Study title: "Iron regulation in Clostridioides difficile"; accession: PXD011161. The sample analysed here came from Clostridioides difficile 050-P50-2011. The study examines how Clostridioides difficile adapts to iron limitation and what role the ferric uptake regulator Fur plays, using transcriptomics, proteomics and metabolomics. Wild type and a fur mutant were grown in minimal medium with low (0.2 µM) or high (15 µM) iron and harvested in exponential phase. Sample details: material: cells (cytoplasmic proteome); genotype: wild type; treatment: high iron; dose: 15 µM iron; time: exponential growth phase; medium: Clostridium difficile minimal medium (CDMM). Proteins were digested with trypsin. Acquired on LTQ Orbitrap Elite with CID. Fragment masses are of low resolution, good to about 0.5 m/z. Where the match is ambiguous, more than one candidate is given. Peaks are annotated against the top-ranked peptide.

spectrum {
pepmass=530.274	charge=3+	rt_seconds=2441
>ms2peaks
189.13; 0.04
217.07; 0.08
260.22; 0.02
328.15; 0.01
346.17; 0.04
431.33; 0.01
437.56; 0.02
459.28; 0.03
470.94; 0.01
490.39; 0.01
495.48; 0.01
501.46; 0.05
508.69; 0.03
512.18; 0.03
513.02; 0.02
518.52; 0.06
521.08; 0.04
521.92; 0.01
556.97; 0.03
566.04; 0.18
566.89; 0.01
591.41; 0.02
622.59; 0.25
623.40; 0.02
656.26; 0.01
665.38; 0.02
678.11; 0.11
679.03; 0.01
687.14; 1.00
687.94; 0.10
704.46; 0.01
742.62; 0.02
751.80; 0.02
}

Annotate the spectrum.
a2 189.13; b2 217.07; y2 260.22; b3 346.17; b4 459.28; y9-H2O^2 556.97; y9^2 566.04; y10^2 622.59; b11^2 665.38; y11-H2O^2 678.11; y11^2 687.14; y12^2 751.80

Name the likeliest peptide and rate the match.
SEEIEQNELKEIK, probability 0.99